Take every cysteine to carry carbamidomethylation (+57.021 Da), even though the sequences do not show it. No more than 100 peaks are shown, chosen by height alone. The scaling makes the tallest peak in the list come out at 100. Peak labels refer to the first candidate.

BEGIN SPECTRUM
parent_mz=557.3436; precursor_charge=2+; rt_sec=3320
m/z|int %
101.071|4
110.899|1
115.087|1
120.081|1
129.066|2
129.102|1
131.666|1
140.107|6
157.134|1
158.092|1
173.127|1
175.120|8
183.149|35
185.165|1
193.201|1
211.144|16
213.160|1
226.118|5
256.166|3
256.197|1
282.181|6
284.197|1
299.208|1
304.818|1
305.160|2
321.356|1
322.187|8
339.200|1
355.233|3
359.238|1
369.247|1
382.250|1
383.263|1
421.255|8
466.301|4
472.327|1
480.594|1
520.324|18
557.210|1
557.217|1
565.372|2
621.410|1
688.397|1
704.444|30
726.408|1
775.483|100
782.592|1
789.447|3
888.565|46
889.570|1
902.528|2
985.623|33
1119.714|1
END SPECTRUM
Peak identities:
m/z 175.120: y1 +R
m/z 322.187: y2 +F
m/z 421.255: y3 +V
m/z 520.324: y4 +V
m/z 704.444: y5 +K[Propionyl]
m/z 775.483: y6 +A
m/z 888.565: y7 +L
m/z 985.623: y8 +P
m/z 129.066: b2 +GA
m/z 226.118: b3 +P
m/z 339.200: b4 +L
m/z 158.092: y1-17
m/z 305.160: y2-17
m/z 101.071: a2
m/z 183.149: int PL-28
m/z 211.144: int PL
m/z 256.166: int AK[Propionyl]
m/z 282.181: int APL
m/z 284.197: int K[Propionyl]V
m/z 355.233: int AK[Propionyl]V
m/z 369.247: int LAK[Propionyl]
m/z 383.263: int K[Propionyl]VV
m/z 466.301: int PLAK[Propionyl]
m/z 565.372: int PLAK[Propionyl]V
m/z 120.081: imm F
m/z 889.570: y7 iso1
What it could be:
  GAPLAK[Propionyl]VVFR (90%)
PTMs: propionylation on K6 | Error: +1.8 ppm | Matched intensity: 93% | Organism: Saccharomyces cerevisiae | Measured neutral mass: 1112.673 Da

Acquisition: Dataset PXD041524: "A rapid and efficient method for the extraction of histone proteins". Species of origin: Saccharomyces cerevisiae. The proteins had been digested by trypsin. The measurements were made on Q Exactive HF.